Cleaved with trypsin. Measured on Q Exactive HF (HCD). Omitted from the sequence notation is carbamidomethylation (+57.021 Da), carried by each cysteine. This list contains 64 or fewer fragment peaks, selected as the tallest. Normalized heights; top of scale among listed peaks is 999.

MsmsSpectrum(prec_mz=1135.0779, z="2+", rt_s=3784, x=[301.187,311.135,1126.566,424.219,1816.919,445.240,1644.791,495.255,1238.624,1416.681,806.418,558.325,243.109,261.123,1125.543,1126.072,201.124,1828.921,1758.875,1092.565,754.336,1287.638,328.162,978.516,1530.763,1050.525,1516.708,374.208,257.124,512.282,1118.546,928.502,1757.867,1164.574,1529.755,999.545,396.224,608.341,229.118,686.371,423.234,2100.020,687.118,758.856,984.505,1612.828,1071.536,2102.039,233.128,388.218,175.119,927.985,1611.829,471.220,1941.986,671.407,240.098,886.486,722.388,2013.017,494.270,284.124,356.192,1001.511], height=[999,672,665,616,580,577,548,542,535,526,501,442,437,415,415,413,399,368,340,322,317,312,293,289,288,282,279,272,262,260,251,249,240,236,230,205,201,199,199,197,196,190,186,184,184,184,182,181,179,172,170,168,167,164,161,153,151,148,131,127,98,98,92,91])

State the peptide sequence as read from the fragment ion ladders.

The precursor is at m/z 1135.0779, its charge is 2+, and its neutral mass is 2268.141 Da.

y series from the C-terminal end, starting value H2O + H+ (19.018):
y? 301.187: +282.169 = an open gap
y? 388.218: +87.031 = S
y? 445.240: +57.022 = G
y? 558.325: +113.085 = L/I
y? 671.407: +113.082 = L/I
y? 928.502: +257.095 = possibly C(+57.02) + P, or E + Q (order not shown)
y? 999.545: +71.043 = A
y? 1287.638: +288.093 = possibly C(+57.02) + Q (order not shown)
y? 1416.681: +129.043 = E
y? 1529.755: +113.074 = L/I
y? 1644.791: +115.036 = D
y? 1757.867: +113.076 = L/I
y? 1828.921: +71.054 = A
y? 1941.986: +113.065 = L/I
y? 2013.017: +71.031 = A
Mass difference, last y ion to MH+: 256.13 = possibly Q + Q

b ladder, starting at 1.007 for a proton, read from the N-terminus:
b2 257.124: +256.117 = possibly Q + Q
b3 328.162: +71.038 = A
b5 512.282: +184.120 = possibly A + L/I (order not shown)

From these steps alone: <256.117>ALALDLE<288.093>A<257.095>LLGS<282.169>. Leu and Ile weigh the same, so both are written L.

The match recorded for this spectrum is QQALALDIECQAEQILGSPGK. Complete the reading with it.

QQ weighs 256.117, for the gap of 256.117.
C(cam)Q weighs 288.089, for the gap of 288.093.
EQ weighs 257.101, for the gap of 257.095.
PGK weighs 282.169, for the gap of 282.169.
The peptide's calculated mass is 2268.142 Da.

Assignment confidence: confident
Marked peaks: internal LD-CO 201.124; internal LD 229.118; b2-NH3 240.098; b2 257.124; y3 301.187; b3-NH3 311.135; b3 328.162; y4 388.218; b4-H2O 423.234; b4-NH3 424.219; y5 445.240; b5-H2O 494.270; b5-NH3 495.255; b5 512.282; y6 558.325; b6-NH3 608.341; y7 671.407; b7-H2O 722.388; y9 928.502; y10 999.545; parent-H2O²⁺ 1126.072; parent-NH3²⁺ 1126.566; y12 1287.638; y13 1416.681; y14 1529.755; y14 iso1 1530.763; y15 1644.791; y16 1757.867; y16 iso1 1758.875; y17 1828.921; y18 1941.986; y19 2013.017